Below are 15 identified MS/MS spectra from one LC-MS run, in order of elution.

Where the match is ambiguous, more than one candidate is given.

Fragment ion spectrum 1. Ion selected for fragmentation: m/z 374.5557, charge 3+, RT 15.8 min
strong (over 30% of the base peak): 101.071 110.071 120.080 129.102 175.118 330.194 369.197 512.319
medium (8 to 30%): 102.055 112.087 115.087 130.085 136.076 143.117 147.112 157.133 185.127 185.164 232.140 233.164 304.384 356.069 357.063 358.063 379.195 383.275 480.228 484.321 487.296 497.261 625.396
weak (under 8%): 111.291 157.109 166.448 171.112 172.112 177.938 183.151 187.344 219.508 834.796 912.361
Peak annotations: y1 +R (175.118), y2 +G (232.140), y3 +H (369.197), y4 +Q (497.261), b3 +RII (383.275), b4 +E (512.319), b5 +I (625.396), y1-18 (157.109), y4-17 (480.228), a4 (484.321), immonium Q (101.071), immonium E (102.055), immonium H (110.071), immonium R-17 (112.087)
Proposed peptides:
* RIIEIQHGR, 0.99

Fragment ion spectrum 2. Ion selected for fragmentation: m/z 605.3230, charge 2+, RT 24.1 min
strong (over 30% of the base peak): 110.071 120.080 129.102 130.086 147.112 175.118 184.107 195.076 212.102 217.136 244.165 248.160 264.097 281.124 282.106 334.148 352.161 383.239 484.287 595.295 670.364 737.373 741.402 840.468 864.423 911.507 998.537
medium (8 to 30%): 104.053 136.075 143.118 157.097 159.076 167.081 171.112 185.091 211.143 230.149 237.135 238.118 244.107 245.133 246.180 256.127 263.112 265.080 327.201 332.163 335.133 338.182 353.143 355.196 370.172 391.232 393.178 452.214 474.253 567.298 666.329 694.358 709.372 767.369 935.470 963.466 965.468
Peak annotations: y1 +K (147.112), y2 +V (246.180), y3 +H (383.239), y4 +T (484.287), y5 +W (670.364), y6 +A (741.402), y7 +V (840.468), y8 +A (911.507), y9 +S (998.537), b2 +NP (212.102), b4 +SA (370.172), y1-18 (129.102), y1-17 (130.086), b2-17 (195.076), b3-18 (281.124), b3-17 (282.106), b4-18 (352.161), b4-17 (353.143), b5-17 (452.214), a2 (184.107), int(AV-28) (143.118), int(PS-28) (157.097), int(SA) (159.076), int(PS-18) (167.081), int(AV) (171.112), int(PS) (185.091), int(HV) (237.135), int(PSA-18) (238.118), int(PSA) (256.127), int(THV) (338.182), int(PSAV) (355.196), immonium H (110.071)
Proposed peptides:
* NPSAVAWTHVK, 0.99

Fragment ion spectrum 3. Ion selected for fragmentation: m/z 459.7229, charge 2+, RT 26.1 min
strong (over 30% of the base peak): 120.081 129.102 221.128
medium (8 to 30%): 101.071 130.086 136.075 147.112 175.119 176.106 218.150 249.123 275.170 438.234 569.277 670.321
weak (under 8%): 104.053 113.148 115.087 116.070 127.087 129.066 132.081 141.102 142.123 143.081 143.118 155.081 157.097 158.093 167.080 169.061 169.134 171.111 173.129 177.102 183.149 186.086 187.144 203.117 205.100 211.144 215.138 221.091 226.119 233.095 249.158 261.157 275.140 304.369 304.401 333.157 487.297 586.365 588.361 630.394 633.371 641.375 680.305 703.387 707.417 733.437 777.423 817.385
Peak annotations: y1 +K (147.112), y2 +A (218.150), y3 +G (275.170), y4 +Y (438.234), y5 +M (569.277), y6 +T (670.321), y7 +F (817.385), b2 +TF (249.123), y1-18 (129.102), y1-17 (130.086), a2 (221.128), int(GA-28) (101.071), int(GA) (129.066), int(TM-28) (205.100), int(YG) (221.091), int(TM) (233.095), immonium M (104.053), immonium F (120.081), immonium Y (136.075)
Proposed peptides:
* TFTMYGAK, 0.99

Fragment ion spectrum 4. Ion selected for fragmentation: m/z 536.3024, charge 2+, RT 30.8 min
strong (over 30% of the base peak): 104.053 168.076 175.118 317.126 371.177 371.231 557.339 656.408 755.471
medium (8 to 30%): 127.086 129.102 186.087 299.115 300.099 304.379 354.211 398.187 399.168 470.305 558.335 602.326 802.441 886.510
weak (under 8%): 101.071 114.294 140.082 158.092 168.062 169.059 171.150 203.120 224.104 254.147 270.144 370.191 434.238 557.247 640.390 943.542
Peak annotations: y1 +R (175.118), y4 +VPV (470.305), y5 +S (557.339), y6 +V (656.408), y7 +V (755.471), y8 +M (886.510), y9 +G (943.542), b2 +QG (186.087), b3 +M (317.126), y3-17 (354.211), b2-18 (168.076), b2-17 (169.059), b3-18 (299.115), b3-17 (300.099), b4-18 (398.187), b4-17 (399.168), a1 (101.071), a2 (158.092), immonium M (104.053)
Proposed peptides:
* QGMVVSVPVR, 0.99

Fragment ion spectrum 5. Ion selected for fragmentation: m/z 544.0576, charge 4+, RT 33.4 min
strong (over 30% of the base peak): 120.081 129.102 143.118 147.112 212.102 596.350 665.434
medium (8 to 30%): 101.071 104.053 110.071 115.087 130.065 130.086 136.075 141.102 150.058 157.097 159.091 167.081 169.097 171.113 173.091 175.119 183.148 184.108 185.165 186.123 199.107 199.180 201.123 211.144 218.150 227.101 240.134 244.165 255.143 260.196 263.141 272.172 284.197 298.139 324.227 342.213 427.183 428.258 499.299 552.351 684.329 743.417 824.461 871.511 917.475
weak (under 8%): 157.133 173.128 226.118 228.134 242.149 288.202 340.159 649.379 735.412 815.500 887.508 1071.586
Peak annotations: y1 +R (175.119), y2 +P (272.172), y3^2 +V (186.123), y4 +G (428.258), y5 +A (499.299), y6 +P (596.350), y7 +F (743.417), y8 +K (871.511), y10 +AE (1071.586), b2 +VG (157.097), b4 +GK (342.213), b6 +PI (552.351), b7 +I (665.434), y2-17 (255.143), a2 (129.102), int(PA-28) (141.102), int(PA) (169.097), int(PI-28) (183.148), int(PN-28) (184.108), int(PE-28) (199.107), int(PI) (211.144), int(PN) (212.102), int(PAG) (226.118), int(PE) (227.101), int(AGV) (228.134), int(PEA) (298.139), int(PII) (324.227), int(PEAE) (427.183), immonium F (120.081)
Proposed peptides:
* VGGKPIIPNPEAEKFPAGVPR, 0.99

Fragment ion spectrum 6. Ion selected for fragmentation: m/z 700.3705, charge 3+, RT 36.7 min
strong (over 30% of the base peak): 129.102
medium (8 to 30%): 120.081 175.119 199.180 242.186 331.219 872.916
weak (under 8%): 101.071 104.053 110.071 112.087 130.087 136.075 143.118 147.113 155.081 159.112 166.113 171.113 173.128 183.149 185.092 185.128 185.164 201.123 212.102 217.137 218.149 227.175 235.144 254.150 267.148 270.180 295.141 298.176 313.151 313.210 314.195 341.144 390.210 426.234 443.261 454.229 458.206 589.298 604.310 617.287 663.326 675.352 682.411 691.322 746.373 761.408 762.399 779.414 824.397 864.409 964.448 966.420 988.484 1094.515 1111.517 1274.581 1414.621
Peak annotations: y1 +R (175.119), y2 +R (331.219), y2^2 (166.113), y6 (779.414), y6^2 (390.210), y14^2 (824.397), y15^2 +P (872.916), b2 +LL (227.175), y2-18 (313.210), y2-17 (314.195), y5-17 (663.326), y6-18 (761.408), y8-17 (964.448), y9-17 (1111.517), y10-17 (1274.581), y15-17^2 (864.409), b4-17^2 (218.149), a2 (199.180), int(PGG) (212.102), int(PGGE) (341.144), int(PGGEL) (454.229), int(PGGELY) (617.287), immonium R-17 (112.087), immonium F (120.081), immonium Y (136.075)
Proposed peptides:
* LLKPGGELYFSDVYADRR, 0.90

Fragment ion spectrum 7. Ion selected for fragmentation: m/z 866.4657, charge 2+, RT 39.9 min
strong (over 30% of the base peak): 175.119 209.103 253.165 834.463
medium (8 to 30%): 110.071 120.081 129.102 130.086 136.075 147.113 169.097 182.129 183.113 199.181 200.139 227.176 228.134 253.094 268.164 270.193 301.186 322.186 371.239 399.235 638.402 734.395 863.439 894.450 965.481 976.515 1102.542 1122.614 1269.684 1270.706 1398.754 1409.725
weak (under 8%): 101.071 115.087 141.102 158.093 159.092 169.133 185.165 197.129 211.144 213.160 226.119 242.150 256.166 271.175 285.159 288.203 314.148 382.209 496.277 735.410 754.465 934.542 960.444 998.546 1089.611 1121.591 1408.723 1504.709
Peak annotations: y1 +R (175.119), y2 +L (288.203), y6 (734.395), y7 +E (863.439), y8 +L (976.515), y9 +I (1089.611), b2 +IR (270.193), b3 +E (399.235), y1-17 (158.093), y2-17 (271.175), b2-17 (253.165), b3-17 (382.209), b8-64 (934.542), a3 (371.239), precursor-64^2 (834.463), immonium F (120.081)
Proposed peptides:
* IREPM(ox)ILEANNFLR, 0.99

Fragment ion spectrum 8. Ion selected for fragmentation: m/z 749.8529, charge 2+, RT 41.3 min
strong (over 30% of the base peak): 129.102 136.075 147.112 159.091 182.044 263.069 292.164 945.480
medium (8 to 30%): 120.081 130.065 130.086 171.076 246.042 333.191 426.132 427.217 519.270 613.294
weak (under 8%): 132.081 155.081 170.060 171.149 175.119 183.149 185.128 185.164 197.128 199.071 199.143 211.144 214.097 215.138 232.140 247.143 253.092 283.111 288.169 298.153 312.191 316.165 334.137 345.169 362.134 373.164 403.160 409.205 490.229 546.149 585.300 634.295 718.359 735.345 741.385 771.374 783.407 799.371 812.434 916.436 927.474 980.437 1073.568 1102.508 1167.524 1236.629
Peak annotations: y1 +K (147.112), y2 +W (333.191), y3 +W (519.270), y4 +D (634.295), y5 +T (735.345), y7 +PL (945.480), y8 +K (1073.568), y9 +Y (1236.629), b2 +DM(ox) (263.069), b3 +Y (426.132), b8 (980.437), y1-18 (129.102), y1-17 (130.086), y2-17 (316.165), y7-18 (927.474), b2-64 (199.071), b3-64 (362.134), b4-64 (490.229), b8-64 (916.436), int(PL-28) (183.149), int(LT-18) (197.128), int(PL) (211.144), int(LT) (215.138), int(YK) (292.164), int(PLT) (312.191), int(WW-28) (345.169), int(WW) (373.164), int(TDW) (403.160), int(PLTD) (427.217), int(PLTDW) (613.294), int(PLTDWW) (799.371), immonium Y (136.075), immonium W (159.091)
Proposed peptides:
* DM(ox)YKPLTDWWK, 0.99

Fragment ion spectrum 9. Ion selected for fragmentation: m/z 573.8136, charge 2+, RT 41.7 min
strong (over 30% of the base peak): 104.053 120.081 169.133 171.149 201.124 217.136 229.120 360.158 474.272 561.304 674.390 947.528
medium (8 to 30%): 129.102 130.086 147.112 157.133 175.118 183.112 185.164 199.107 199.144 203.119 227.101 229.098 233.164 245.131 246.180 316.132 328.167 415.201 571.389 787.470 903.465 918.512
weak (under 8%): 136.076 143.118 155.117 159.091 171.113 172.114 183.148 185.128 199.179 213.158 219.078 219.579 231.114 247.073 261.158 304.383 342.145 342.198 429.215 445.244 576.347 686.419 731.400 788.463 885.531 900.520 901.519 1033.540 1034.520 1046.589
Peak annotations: y1 +K (147.112), y2 +V (246.180), y4 +PM (474.272), y5 +S (561.304), y6 +I (674.390), y7 +L (787.470), y8 +M (918.512), y9 +D (1033.540), b2 +LD (229.120), b3 +M (360.158), y1-18 (129.102), y1-17 (130.086), b3-18 (342.145), a2 (201.124), int(MV-28) (203.119), int(ML-28) (217.136), int(DM-28) (219.078), int(PM) (229.098), int(MV) (231.114), int(ML) (245.131), int(DM) (247.073), int(SPM) (316.132), int(PMV) (328.167), int(SPMV) (415.201), int(ISPM) (429.215), int(MLIS) (445.244), immonium M (104.053)
Proposed peptides:
* LDMLISPMVK, 0.99

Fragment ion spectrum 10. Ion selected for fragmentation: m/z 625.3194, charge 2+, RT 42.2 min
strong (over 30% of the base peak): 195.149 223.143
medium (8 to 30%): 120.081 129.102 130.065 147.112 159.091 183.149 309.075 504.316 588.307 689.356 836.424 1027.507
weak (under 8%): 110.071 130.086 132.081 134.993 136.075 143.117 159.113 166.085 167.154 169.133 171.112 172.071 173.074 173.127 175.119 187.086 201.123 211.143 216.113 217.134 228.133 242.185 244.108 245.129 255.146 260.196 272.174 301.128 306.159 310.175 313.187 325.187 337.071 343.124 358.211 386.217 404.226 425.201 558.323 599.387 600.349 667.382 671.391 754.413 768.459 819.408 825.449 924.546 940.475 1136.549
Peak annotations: y1 +R (175.119), y5 (588.307), y6 +T (689.356), y7 +F (836.424), y10 +GGW (1136.549), b2 +LG (171.112), b3 +G (228.133), a2 (143.117), int(GGW) (301.128), immonium F (120.081), immonium W (159.091)
Proposed peptides:
* LGGWFTGLNER, 0.99

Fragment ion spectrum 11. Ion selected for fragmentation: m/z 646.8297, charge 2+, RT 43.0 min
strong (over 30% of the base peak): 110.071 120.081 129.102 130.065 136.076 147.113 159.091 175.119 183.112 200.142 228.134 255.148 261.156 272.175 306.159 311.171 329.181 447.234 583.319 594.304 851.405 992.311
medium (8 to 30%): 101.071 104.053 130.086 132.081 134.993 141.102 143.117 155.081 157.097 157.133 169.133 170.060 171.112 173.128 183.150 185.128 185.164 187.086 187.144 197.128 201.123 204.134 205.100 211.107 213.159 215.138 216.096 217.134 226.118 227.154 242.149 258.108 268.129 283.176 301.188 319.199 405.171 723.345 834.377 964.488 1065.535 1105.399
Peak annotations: y1 +K (147.113), y2 +G (204.134), y3 +G (261.156), y4 +W (447.234), y5 +F (594.304), y6 +E (723.345), y7 +Q (851.405), y8 +L (964.488), y9 +T (1065.535), b2 +LN (228.134), b3 +T (329.181), y1-18 (129.102), y1-17 (130.086), y7-17 (834.377), b2-17 (211.107), b3-18 (311.171), a2 (200.142), a3 (301.188), int(TL-28) (187.144), int(TL-18) (197.128), int(TL) (215.138), int(NT) (216.096), int(LQ) (242.149), int(QE) (258.108), immonium Q (101.071), immonium F (120.081), immonium W (159.091)
Proposed peptides:
* LNTLQEFWGGK, 0.90

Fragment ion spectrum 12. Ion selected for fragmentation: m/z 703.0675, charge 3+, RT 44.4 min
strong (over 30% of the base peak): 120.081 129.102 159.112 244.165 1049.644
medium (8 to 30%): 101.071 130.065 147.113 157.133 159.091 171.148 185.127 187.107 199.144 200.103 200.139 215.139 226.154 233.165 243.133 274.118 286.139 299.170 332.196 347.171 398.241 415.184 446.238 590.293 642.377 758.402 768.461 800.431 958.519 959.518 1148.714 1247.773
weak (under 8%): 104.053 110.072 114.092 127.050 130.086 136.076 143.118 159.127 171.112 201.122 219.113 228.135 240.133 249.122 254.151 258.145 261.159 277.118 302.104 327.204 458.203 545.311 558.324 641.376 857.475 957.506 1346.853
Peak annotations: y1 +K (147.113), y2 +P (244.165), y10 (1049.644), y11 +V (1148.714), y12 +V (1247.773), y13 +V (1346.853), b3 +GDI (286.139), b4 +E (415.184), y1-18 (129.102), y1-17 (130.086), y2-18 (226.154), y3-18 (327.204), y4-18 (398.241), a3 (258.145), int(AQV) (299.170), int(FAQ) (347.171), int(FAQV) (446.238), immonium Q (101.071), immonium F (120.081)
Proposed peptides:
* GDIEFAQVVVPLRPGLATPK, 0.90

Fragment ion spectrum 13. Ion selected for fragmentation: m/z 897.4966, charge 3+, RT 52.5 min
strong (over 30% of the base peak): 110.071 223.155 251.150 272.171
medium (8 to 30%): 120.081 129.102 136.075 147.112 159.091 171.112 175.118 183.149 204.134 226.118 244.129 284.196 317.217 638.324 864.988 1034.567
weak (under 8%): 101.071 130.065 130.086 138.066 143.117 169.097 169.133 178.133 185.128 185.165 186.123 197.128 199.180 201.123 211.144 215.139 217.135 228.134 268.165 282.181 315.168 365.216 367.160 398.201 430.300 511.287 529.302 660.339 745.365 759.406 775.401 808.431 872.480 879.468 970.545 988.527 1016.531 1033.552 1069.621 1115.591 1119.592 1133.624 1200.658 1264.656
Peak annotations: y1 +R (175.118), y2 +P (272.171), y6 (638.324), y8 +GI (808.431), y9 +A (879.468), y10 +H (1016.531), y11 +V (1115.591), b2 +HL (251.150), b18^2 (970.545), a2 (223.155), int(GI-28) (143.117), int(GI) (171.112), int(LP-28) (183.149), int(LA) (185.128), int(TV) (201.123), int(LP) (211.144), int(GIP) (268.165), int(PLA) (282.181), int(IPGP) (365.216), int(PGPD) (367.160), immonium Q (101.071), immonium H (110.071), immonium F (120.081)
Proposed peptides:
* HLPLATVLENQIFVVHAGIPGPDPR, 0.90

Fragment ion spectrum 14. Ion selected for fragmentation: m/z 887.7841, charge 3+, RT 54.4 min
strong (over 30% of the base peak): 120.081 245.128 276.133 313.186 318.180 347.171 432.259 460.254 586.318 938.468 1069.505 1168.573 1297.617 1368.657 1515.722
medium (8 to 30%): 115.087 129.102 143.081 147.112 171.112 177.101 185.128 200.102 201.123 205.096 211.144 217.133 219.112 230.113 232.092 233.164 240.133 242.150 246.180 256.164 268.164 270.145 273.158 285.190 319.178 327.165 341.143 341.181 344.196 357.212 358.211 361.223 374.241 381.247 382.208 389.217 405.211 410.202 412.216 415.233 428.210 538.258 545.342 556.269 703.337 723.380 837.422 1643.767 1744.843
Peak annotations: y1 +K (147.112), y2 +V (246.180), y3 +Q (374.241), y5 +PD (586.318), y6 +H (723.380), y7 +N (837.422), y8 +T (938.468), y9 +M (1069.505), y10 +V (1168.573), y11 +E (1297.617), y12 +A (1368.657), y13 +F (1515.722), y15 +GA (1643.767), y16 +T (1744.843), b2 +AA (143.081), b3 +L (256.164), b4 +G (313.186), b5 +F (460.254), y1-18 (129.102), y3-17 (357.212), y7-18^2 (410.202), a2 (115.087), a4 (285.190), a5 (432.259), int(LG) (171.112), int(GF-28) (177.101), int(AL) (185.128), int(IS) (201.123), int(GF) (205.096), int(AF) (219.112), int(TGA) (230.113), int(SGS) (232.092), int(ALG) (242.150), int(GAF) (276.133), int(LGF) (318.180), int(PDQ) (341.143), int(GAFA) (347.171), int(ALGF) (389.217), int(GFIS) (405.211), immonium F (120.081)
Proposed peptides:
* AALGFISGSLTGAFAEVMTNHPDQVK, 0.99

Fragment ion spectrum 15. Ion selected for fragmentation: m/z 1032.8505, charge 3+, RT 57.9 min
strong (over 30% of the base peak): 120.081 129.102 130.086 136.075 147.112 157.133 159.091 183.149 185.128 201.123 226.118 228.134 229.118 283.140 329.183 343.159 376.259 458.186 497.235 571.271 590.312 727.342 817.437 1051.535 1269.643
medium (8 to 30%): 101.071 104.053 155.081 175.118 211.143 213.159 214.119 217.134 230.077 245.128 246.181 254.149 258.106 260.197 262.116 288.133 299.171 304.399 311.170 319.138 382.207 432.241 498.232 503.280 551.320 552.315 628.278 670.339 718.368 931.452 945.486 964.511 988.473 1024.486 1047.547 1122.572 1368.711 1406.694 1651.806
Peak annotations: y1 +K (147.112), y2 +V (246.181), y4 +AD (432.241), y5 +A (503.280), y6 +S (590.312), y7 +Q (718.368), y8 +V (817.437), y9 +F (964.511), y10 +S (1051.535), y11 +A (1122.572), y12 +F (1269.643), y13 +V (1368.711), b2 +DI (229.118), b3 +N (343.159), b4 +D (458.186), b5 +L (571.271), b6 +V (670.339), b8 +NF (931.452), b9 +G (988.473), y1-18 (129.102), y1-17 (130.086), a2 (201.123), int(IP-28) (183.149), int(IP) (211.143), int(LV) (213.159), int(VN) (214.119), int(PQ) (226.118), int(IN) (228.134), int(ND) (230.077), int(AAD) (258.106), int(NF) (262.116), int(PQG) (283.140), int(NFG) (319.138), int(PQGV) (382.207), int(PQGVD) (497.235), immonium Q (101.071), immonium M (104.053), immonium F (120.081)
Proposed peptides:
* DINDLVNFGIPQGVDMVFASFVQSAADVK, 0.99

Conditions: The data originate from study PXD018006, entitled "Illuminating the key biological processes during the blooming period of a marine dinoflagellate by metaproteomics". Species of origin: Prorocentrum donghaiense. Sample conditions: material: cells (field phytoplankton); setting: coastal sea, dinoflagellate bloom area; extract: tryptic peptides, high-pH reversed-phase fraction. The digestion used trypsin. Fragment spectra were generated by HCD and measured on Q Exactive HF.